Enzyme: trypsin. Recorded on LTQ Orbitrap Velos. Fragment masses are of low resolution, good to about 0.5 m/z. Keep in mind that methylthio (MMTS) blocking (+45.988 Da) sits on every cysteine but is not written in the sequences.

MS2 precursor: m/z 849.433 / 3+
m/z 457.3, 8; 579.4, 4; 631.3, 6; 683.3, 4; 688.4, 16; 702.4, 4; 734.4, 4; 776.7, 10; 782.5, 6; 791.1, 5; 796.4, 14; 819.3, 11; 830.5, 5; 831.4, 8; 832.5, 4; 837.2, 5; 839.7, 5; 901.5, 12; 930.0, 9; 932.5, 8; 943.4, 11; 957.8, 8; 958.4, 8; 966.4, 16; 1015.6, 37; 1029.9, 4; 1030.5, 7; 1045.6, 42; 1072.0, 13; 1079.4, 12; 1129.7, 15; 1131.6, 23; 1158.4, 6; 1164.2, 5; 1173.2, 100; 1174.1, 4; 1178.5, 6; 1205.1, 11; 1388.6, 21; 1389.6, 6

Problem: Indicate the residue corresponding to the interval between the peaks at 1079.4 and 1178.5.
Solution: It works out to 99.1, which fits valine (V) (residue mass 99.1).

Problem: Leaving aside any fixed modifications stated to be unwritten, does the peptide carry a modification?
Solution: No modification to report.

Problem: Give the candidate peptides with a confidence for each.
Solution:
1. HFGDPEIFSKPLVLFMGPWSGGK (99%)

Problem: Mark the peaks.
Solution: 457.3 is b4 or b12^3, 631.3 is y6, 683.3 is b6, 688.4 is y7, 734.4 is b13^2, 791.1 is b14^2, 796.4 is b7, 819.3 is y8, 930.0 is b16^2, 932.5 is y17^2, 943.4 is b8, 958.4 is b17^2, 966.4 is y9, 1030.5 is b9, 1045.6 is y19^2, 1079.4 is y10, 1131.6 is y21^2, 1158.4 is b10, 1178.5 is y11, 1205.1 is y22^2, 1388.6 is y13, 1389.6 is y13 13C

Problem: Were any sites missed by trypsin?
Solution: None present.

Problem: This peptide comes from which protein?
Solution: Dynamin-type G domain-containing protein (BEMITA_LOCUS6268, A0A9P0F0W2), residues 447 to 469.

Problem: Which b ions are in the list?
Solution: b6, b7, b8, b9, b10, b13, b14, b16 and b17.